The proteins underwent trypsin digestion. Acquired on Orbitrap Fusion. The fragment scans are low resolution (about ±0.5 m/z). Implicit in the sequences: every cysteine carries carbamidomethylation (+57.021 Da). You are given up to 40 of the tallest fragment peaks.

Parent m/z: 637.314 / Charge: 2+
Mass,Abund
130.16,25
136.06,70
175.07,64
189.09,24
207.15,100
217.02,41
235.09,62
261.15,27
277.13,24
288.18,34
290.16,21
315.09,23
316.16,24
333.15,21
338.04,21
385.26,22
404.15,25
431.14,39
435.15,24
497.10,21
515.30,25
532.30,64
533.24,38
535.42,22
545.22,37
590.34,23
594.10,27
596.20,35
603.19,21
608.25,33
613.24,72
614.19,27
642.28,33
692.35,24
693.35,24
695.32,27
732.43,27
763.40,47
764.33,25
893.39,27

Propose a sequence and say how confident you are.
SFFEAFNAVNK (prob. 99%)

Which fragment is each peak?
| m/z | ion |
|---|---|
| 130.16 | y_1-NH3 |
| 207.15 | a_2 |
| 217.02 | b_2-H2O |
| 235.09 | b_2 |
| 261.15 | y_2 |
| 431.14 | y_4 |
| 545.22 | y_5 |
| 692.35 | y_6 |
| 763.40 | y_7 |
| 764.33 | y_7 isotope |

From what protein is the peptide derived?
Chromosome partition protein Smc (smc, Q115J3), residues 1071 to 1081.

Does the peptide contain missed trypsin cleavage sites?
No site was missed.

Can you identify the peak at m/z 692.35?
The ion at m/z 692.35 is y_6, corresponding to the last 6 residues (FNAVNK), charge 1+.